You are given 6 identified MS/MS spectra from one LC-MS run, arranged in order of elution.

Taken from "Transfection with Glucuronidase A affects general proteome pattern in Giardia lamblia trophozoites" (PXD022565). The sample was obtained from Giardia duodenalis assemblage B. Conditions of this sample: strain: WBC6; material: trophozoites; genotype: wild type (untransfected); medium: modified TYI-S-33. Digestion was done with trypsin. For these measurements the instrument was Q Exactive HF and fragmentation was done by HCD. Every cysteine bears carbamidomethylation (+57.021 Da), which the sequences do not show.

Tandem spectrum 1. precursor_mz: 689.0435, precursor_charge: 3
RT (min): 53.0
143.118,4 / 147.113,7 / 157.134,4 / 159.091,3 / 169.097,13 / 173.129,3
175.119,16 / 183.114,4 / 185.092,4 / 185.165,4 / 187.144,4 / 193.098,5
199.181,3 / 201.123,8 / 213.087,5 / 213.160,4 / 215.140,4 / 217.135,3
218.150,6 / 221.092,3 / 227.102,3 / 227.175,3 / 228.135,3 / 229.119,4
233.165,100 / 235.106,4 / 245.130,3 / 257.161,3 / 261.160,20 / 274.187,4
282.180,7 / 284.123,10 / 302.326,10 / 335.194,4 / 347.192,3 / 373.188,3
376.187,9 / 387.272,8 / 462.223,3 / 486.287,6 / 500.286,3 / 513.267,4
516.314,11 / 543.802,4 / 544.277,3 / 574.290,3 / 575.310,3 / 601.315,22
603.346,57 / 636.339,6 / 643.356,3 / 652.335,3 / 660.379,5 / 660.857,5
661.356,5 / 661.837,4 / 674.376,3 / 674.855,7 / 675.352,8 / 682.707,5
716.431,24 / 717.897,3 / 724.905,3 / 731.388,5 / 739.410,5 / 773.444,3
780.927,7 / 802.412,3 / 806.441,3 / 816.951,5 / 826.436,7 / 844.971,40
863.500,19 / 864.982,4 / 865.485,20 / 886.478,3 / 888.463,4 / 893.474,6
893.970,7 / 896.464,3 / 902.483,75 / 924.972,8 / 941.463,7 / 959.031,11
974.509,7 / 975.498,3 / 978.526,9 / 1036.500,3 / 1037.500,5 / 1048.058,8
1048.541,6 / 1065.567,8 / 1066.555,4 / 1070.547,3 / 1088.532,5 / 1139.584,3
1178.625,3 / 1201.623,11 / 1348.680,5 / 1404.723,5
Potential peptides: {"FIDKRPELSDFLSEIVR isolated at M+1": "99%"}
Peaks accounted for:
173.129 → int. LS-CO
175.119 → y1
183.114 → int. LS-H2O
185.165 → int. IV-CO
201.123 → int. LS
213.160 → int. IV
227.102 → int. PE
229.119 → int. ID
233.165 → a2
257.161 → y2-NH3
261.160 → b2
274.187 → y2
376.187 → b3
387.272 → y3
500.286 → b8 2+
516.314 → y4
543.802 → b9 2+
601.315 → b10 2+
603.346 → y5
643.356 → b5-NH3
660.379 → b5
674.855 → b11 2+
675.352 → b11 2+ isotope
682.707 → p-H2O 3+
716.431 → y6
731.388 → b12 2+
780.927 → y13 2+
844.971 → y14 2+
863.500 → y7
886.478 → b7
893.474 → y15-H2O 2+
893.970 → y15-NH3 2+
902.483 → y15 2+
959.031 → y16 2+
978.526 → y8
1048.541 → y9-NH3
1065.567 → y9
1201.623 → b10
1348.680 → b11

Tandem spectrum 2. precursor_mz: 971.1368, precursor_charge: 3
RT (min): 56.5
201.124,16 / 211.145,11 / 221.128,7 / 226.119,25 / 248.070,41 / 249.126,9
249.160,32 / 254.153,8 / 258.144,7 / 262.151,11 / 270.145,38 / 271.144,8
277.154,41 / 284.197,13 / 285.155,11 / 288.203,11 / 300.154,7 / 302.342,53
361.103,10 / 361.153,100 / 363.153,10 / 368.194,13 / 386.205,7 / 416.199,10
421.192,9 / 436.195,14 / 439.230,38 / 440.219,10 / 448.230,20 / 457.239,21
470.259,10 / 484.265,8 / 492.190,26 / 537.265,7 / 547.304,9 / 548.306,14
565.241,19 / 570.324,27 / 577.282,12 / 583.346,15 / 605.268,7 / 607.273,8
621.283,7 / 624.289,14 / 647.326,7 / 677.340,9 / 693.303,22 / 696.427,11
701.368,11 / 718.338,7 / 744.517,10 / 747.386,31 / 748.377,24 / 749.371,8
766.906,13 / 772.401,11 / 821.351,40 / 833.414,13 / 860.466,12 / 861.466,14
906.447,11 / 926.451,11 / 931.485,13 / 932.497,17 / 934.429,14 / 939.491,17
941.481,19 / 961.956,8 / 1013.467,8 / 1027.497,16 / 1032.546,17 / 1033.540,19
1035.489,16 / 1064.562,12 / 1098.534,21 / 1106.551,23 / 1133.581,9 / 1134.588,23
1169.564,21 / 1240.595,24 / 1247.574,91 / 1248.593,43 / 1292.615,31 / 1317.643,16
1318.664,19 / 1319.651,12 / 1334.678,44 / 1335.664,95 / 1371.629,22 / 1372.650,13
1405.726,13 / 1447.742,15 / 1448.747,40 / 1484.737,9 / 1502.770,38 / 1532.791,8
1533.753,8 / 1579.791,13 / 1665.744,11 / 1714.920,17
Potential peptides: {"LAVIDALYSLSVNSGCPDTIQQECTR isolated at M+1": "85%", "LAVIDALYSLSVN[+0.9840]SGCPDTIQQECTR": "5%"}
The 1 Da shift has two readings: isotope or deamidation.
Peaks accounted for (top candidate):
284.197 → b3
436.195 → y3
565.241 → y4
583.346 → b6
624.289 → y10 2+
693.303 → y5
696.427 → b7
821.351 → y6
934.429 → y7
1035.489 → y8
1247.574 → y10

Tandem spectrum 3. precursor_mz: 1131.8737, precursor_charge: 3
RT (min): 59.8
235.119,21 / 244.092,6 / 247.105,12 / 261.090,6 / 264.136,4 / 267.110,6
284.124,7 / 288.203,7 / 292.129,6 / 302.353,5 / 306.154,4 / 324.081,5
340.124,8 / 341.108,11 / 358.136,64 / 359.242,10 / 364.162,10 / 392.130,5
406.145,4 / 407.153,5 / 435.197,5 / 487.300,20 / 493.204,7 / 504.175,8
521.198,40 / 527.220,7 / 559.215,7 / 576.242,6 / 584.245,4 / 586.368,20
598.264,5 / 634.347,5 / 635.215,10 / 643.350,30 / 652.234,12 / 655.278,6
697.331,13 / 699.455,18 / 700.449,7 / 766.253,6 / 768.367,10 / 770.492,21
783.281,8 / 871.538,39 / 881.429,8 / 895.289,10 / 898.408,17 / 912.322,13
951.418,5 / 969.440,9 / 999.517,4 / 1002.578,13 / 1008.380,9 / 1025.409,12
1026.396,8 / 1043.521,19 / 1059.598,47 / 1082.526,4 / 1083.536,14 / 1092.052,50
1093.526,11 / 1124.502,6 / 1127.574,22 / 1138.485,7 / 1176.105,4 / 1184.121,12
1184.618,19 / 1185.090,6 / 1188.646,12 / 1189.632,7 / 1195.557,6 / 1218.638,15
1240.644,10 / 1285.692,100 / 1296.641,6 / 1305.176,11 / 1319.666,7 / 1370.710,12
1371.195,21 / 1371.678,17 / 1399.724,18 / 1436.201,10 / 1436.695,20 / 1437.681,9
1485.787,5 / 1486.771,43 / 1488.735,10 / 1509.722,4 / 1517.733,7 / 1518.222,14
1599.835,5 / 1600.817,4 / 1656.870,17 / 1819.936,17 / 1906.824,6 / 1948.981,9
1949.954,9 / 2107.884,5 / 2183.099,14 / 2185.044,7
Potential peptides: {"NDQYMMEILAPHEYGISNPEGMTALVQAIR isolated at M+2": "99%"}
Peaks accounted for:
235.119 → int. PH
244.092 → int. DQ
261.090 → int. ME
264.136 → int. QY-CO
267.110 → int. HE
284.124 → int. PEG
288.203 → y2
292.129 → int. QY
306.154 → int. APH
340.124 → b3-H2O
341.108 → b3-NH3
358.136 → b3
359.242 → y3
364.162 → int. PHE
392.130 → int. MME
407.153 → int. DQY
435.197 → int. APHE
487.300 → y4
493.204 → a4
504.175 → b4-NH3
521.198 → b4
584.245 → int. PHEYG
586.368 → y5
634.347 → y12-H2O 2+
635.215 → b5-NH3
643.350 → y12 2+
652.234 → b5
697.331 → int. PHEYGI
699.455 → y6
766.253 → b6-NH3
770.492 → y7
783.281 → b6
871.538 → y8
895.289 → b7-NH3
912.322 → b7
1002.578 → y9
1008.380 → b8-NH3
1025.409 → b8
1043.521 → y19 2+
1059.598 → y10
1083.536 → y20-NH3 2+
1092.052 → y20 2+
1127.574 → y21 2+
1138.485 → b9
1184.121 → y22 2+
1184.618 → y22 2+ isotope
1188.646 → y11
1240.644 → y23 2+
1285.692 → y12
1305.176 → y24 2+
1370.710 → y25 2+
1399.724 → y13
1436.201 → y26 2+
1436.695 → y26 2+ isotope
1486.771 → y14
1517.733 → y27 2+
1518.222 → y27 2+ isotope
1599.835 → y15
1656.870 → y16
1819.936 → y17
1948.981 → y18
2183.099 → y20

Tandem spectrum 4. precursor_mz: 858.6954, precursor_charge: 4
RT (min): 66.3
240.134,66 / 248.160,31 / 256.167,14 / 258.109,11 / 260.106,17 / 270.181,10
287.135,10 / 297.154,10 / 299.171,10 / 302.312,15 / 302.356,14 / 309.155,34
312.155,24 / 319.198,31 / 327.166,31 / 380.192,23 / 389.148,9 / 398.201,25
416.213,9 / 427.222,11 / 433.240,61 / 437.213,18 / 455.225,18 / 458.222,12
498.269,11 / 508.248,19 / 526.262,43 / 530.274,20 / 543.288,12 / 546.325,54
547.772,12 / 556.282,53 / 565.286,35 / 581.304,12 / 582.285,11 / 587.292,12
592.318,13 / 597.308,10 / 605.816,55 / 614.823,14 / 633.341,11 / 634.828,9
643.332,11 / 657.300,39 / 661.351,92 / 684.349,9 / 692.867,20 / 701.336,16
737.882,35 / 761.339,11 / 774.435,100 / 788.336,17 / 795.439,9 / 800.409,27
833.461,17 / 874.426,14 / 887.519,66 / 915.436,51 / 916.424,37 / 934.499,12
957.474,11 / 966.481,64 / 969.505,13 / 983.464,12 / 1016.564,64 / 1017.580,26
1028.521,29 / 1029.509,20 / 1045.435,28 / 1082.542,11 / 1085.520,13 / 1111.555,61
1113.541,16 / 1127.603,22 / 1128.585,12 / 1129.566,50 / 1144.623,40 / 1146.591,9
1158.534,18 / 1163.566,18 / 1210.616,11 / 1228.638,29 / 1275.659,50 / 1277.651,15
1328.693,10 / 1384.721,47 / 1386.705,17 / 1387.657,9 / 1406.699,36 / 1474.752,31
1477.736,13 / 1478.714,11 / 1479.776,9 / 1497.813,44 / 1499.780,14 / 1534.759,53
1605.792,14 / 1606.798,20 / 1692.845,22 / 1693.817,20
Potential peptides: {"KACGLGNVDLTVVGIPAASAGAMMQEIIDLNATK isolated at M+3": "99%"}
Peaks accounted for:
240.134 → int. PAA
248.160 → y2
256.167 → int. VVG
258.109 → int. QE
260.106 → int. MQ
270.181 → int. VGI
287.135 → int. NAT
299.171 → int. LNA
319.198 → y3
327.166 → int. PAAS
389.148 → int. MQE
398.201 → int. PAASA
416.213 → y4-NH3
433.240 → y4
455.225 → int. PAASAG
458.222 → b9 2+
530.274 → b5
546.325 → y5
556.282 → b11-H2O 2+
565.286 → b11 2+
587.292 → b6
605.816 → b12-H2O 2+
614.823 → b12 2+
661.351 → y6
684.349 → b14-NH3 2+
692.867 → b14 2+
701.336 → b7
774.435 → y7
800.409 → b8
833.461 → b17 2+
887.519 → y8
915.436 → b9
957.474 → y19-H2O 2+
966.481 → y19 2+
1016.564 → y9
1028.521 → b10
1111.555 → b11-H2O
1127.603 → y10-NH3
1129.566 → b11
1144.623 → y10
1210.616 → b12-H2O
1228.638 → b12
1275.659 → y11
1384.721 → b14
1406.699 → y12
1477.736 → y13
1497.813 → b15
1534.759 → y14
1605.792 → y15
1606.798 → y32-NH3 2+
1692.845 → y16

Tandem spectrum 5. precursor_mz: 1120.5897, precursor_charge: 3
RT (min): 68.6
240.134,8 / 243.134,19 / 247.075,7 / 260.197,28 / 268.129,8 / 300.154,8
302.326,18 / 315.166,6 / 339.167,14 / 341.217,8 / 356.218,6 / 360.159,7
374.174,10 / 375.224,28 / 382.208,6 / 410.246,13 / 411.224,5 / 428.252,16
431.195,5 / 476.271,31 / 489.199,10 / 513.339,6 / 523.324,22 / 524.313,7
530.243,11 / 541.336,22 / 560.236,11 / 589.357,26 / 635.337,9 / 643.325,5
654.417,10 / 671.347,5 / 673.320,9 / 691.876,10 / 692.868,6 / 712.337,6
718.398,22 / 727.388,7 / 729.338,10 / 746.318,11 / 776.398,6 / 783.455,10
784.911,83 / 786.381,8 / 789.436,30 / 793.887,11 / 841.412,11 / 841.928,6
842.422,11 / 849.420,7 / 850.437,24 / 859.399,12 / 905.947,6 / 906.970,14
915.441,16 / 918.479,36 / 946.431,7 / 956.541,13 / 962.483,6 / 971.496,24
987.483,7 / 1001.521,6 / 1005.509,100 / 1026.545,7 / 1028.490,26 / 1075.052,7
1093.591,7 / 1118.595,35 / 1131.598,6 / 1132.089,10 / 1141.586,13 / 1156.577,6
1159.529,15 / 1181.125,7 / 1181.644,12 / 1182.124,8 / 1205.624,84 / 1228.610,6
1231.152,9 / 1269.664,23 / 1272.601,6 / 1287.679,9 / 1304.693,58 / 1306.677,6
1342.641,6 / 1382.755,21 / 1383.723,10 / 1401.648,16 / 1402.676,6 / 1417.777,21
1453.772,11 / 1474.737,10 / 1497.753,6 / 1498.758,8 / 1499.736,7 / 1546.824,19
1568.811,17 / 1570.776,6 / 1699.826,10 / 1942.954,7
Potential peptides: {"IINSIIEKDDQIADMLEIVSISEAELTDIK isolated at M+1": "99%"}
Peaks accounted for:
243.134 → int. IE
247.075 → int. DM
260.197 → y2
300.154 → int. IAD
315.166 → int. INS
341.217 → b3
356.218 → int. IIE
360.159 → int. DML
374.174 → int. MLE
375.224 → y3
411.224 → b4-NH3
428.252 → b4
431.195 → int. IADM
476.271 → y4
489.199 → int. DMLE
513.339 → a5
523.324 → b5-H2O
524.313 → b5-NH3
541.336 → b5
589.357 → y5
635.337 → b11 2+
654.417 → b6
691.876 → b12 2+
718.398 → y6
727.388 → b13 2+
776.398 → b14-NH3 2+
783.455 → b7
784.911 → b14 2+
789.436 → y7
841.928 → b15-NH3 2+
842.422 → b15-NH3 2+ isotope
850.437 → b15 2+
906.970 → b16 2+
918.479 → y8
962.483 → b17-H2O 2+
971.496 → b17 2+
1005.509 → y9
1118.595 → y10
1205.624 → y11
1269.664 → b11
1287.679 → y12-NH3
1304.693 → y12
1382.755 → b12
1417.777 → y13
1453.772 → b13
1546.824 → y14
1568.811 → b14

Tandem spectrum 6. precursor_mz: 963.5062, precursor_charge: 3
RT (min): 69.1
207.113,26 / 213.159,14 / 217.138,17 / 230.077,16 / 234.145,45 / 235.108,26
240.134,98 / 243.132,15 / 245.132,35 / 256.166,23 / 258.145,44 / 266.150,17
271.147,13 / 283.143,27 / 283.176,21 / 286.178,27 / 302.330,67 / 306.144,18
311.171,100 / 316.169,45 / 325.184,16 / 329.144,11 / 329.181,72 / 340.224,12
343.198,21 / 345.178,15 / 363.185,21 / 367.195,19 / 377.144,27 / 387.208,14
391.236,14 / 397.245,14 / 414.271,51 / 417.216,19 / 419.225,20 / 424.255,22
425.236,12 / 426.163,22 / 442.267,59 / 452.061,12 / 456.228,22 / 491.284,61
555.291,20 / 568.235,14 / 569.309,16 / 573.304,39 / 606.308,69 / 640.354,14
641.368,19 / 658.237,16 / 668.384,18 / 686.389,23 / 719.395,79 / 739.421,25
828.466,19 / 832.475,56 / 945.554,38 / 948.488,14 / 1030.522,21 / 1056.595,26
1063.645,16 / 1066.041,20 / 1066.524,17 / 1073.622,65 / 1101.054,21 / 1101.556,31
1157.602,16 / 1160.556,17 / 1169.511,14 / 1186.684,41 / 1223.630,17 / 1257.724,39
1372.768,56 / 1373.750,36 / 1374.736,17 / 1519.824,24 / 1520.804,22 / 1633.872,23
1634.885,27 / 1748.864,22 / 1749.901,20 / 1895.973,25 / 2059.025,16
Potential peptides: {"GVTALMLAAYFDNFDAIQLLLDKESK isolated at M+2": "99%"}
Peaks accounted for:
207.113 → int. AY-CO
217.138 → int. LM-CO
230.077 → int. DN
234.145 → y2
235.108 → int. AY
240.134 → b3-H2O
245.132 → int. LM
256.166 → int. LAA
258.145 → b3
286.178 → int. TAL
306.144 → int. AAY
311.171 → b4-H2O
316.169 → int. ALM
329.181 → b4
345.178 → y3-H2O
363.185 → y3
377.144 → int. FDN
387.208 → int. MLAA
414.271 → a5
417.216 → int. TALM
419.225 → int. LAAY
424.255 → b5-H2O
426.163 → int. YFD
442.267 → b5
491.284 → y4
555.291 → b6-H2O
573.304 → b6
606.308 → y5
668.384 → b7-H2O
686.389 → b7
719.395 → y6
739.421 → b8-H2O
828.466 → b9
832.475 → y7
945.554 → y8
948.488 → y16 2+
1056.595 → y9-NH3
1073.622 → y9
1101.054 → y19 2+
1101.556 → y19 2+ isotope
1157.602 → y20 2+
1186.684 → y10
1257.724 → y11
1372.768 → y12
1519.824 → y13
1633.872 → y14
1634.885 → y14 isotope
1895.973 → y16
2059.025 → y17